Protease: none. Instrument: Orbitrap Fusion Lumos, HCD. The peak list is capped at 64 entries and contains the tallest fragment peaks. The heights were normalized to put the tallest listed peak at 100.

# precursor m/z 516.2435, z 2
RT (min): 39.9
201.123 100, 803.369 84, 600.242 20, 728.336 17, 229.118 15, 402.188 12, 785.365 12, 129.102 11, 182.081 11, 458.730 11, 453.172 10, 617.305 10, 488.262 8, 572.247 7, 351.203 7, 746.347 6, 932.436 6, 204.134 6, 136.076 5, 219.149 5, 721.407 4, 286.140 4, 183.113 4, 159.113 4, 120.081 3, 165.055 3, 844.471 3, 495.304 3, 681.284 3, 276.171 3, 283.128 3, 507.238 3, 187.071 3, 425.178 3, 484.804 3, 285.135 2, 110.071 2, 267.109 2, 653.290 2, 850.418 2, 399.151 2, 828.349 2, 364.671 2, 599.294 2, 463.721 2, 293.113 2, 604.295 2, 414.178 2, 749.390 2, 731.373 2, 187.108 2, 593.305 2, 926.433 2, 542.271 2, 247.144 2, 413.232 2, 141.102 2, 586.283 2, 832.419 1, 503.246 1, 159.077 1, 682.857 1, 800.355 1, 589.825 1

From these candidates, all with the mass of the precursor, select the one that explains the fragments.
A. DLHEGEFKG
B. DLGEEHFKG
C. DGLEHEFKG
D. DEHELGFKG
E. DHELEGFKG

B
Per candidate, the matched b and y ions number 8 for A, 12 for B, 8 for C, 5 for D and 5 for E.

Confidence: confident
Ions assigned: immonium H = 110.071, immonium F = 120.081, int GE-CO = 159.077, int GE = 187.071, y2-NH3 = 187.108, a2 = 201.123, y2 = 204.134, b2 = 229.118, int EH = 267.109, int FK = 276.171, int HF = 285.135, b3 = 286.140, y3 = 351.203, y6-H2O++ = 364.671, y7++ = 402.188, int HFK = 413.232, int EHF = 414.178, int GEEH = 453.172, y8++ = 458.730, y4 = 488.262, prec-H2O++ = 507.238, int EHFK = 542.271, y5-H2O = 599.294, y5 = 617.305, a6 = 653.290, b6 = 681.284, y6-H2O = 728.336, y6 = 746.347, y7-H2O = 785.365, a7 = 800.355, y7 = 803.369, b7 = 828.349